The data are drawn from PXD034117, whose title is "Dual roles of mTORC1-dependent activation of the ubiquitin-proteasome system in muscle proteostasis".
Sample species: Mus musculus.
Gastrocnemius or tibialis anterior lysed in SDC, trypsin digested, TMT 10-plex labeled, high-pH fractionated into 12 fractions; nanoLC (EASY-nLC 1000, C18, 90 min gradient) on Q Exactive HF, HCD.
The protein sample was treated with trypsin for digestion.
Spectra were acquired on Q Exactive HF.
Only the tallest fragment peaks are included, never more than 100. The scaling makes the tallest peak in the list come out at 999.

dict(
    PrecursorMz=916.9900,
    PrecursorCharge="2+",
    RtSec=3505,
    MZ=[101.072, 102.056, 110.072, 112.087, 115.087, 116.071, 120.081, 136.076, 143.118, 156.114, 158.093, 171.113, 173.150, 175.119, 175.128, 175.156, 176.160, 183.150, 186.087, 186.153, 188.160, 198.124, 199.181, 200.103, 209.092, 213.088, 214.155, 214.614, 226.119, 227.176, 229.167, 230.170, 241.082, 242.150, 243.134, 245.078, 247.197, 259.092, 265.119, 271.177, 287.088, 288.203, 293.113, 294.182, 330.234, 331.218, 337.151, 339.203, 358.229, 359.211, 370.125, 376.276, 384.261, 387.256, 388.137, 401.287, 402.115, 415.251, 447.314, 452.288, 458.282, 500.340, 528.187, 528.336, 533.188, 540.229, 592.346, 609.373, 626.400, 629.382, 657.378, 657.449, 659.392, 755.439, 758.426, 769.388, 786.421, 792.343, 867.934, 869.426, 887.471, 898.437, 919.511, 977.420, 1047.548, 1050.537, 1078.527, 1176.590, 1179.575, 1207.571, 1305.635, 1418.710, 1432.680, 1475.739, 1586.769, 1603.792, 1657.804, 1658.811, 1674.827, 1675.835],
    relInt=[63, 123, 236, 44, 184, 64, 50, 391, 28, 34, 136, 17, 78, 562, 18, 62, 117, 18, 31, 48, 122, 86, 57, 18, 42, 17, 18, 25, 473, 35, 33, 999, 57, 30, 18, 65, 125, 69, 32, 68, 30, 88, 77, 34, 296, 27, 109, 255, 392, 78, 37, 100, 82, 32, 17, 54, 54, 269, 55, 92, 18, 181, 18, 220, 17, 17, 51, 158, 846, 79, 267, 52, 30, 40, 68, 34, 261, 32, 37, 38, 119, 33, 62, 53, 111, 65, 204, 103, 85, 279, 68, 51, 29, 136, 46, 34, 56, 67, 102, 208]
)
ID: [TMT6plex]-QGLEEEYEPQLLR
Posterior probability: 0.99
Formula: C78[13C]4H130N19[15N]O27
Theoretical neutral mass: 1831.9519 Da
Error: +7.4 ppm
Share of listed intensity explained: 74%
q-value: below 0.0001
From protein: Syncoilin (Sync, Q9EPM5)
Location: 326-338
Neutral mass: 1831.965 Da
Stretches of unproven order: E6-Y7, P9-Q10
Peak annotations: 101.07: immonium Q; 102.06: immonium E; 112.09: immonium R-NH3; 136.08: immonium Y; 143.12: internal GL-CO; 158.09: y(1)-NH3; 171.11: internal GL; 175.12: y(1); 198.12: internal PQ-CO; 199.18: internal LL-CO; 214.16: internal QL-CO; 226.12: internal PQ; 227.18: internal LL; 230.17: whole tag; 241.08: internal EE-H2O; 242.15: internal QL; 243.13: internal LE; 259.09: internal EE; 265.12: internal EY-CO; 271.18: y(2)-NH3; 288.20: y(2); 293.11: internal EY; 330.23: a(1); 339.20: internal PQL; 358.23: b(1); 370.13: internal EEE-H2O; 384.26: y(3)-NH3; 387.26: a(2); 388.14: internal EEE; 401.29: y(3); 415.25: b(2); 452.29: internal PQLL; 500.34: a(3); 528.34: b(3); 609.37: y(5)-NH3; 626.40: y(5); 629.38: a(4); 657.38: b(4); 755.44: y(6); 758.43: a(5); 769.39: b(5)-NH3; 786.42: b(5); 898.44: b(6)-NH3; 1047.55: y(8); 1050.54: a(7); 1078.53: b(7); 1176.59: y(9); 1179.58: a(8); 1207.57: b(8); 1305.64: y(10); 1418.71: y(11); 1432.68: b(10); 1475.74: y(12)